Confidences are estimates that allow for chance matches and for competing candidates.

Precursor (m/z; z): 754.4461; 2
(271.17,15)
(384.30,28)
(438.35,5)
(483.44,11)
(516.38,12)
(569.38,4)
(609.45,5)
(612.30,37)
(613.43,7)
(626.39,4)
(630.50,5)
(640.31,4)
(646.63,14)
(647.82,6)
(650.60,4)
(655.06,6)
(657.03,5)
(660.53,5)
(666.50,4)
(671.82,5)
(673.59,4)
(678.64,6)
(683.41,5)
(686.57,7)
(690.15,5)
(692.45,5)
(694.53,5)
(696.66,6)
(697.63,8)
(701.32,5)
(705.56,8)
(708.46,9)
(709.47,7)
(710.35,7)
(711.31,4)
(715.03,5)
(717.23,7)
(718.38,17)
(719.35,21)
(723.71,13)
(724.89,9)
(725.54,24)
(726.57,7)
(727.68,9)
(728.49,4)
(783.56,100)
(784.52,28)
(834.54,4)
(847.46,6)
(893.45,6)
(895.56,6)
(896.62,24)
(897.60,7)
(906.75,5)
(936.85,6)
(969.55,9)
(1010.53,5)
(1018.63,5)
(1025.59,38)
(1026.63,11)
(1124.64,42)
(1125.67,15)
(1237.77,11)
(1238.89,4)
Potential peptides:
1. [+57.0215]-VNIVEIPGILEVR - likely, 70%
2. other - unlikely, 30%
Precursor neutral mass: 1506.878 Da
Peak labels:
ion	m/z
y7	783.56
y10	1124.64
y9	1025.59
b5	612.30
b3	384.30
y7 M+1	784.52
y8	896.62
b6	725.54
y10 M+1	1125.67
b2	271.17
y4	516.38
b4	483.44
y9 M+1	1026.63
y11	1237.77
b6-NH3	708.46
b6 M+1	726.57
b5 M+1	613.43
y8 M+1	897.60
y6	686.57
y11 M+1	1238.89

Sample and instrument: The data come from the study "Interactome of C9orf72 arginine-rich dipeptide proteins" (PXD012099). Sampled organism(s): Drosophila melanogaster. The sample: material: brain (adult neurons); genotype: elavGS-driven polyPR (90-100 repeats) with GSTAP tag; treatment: bait: polyPR; extract: tandem affinity purification (GSTAP). Digestion was done with trypsin. Measured on LTQ Orbitrap Velos (CID). Fragment masses are of low resolution, good to about 0.5 m/z.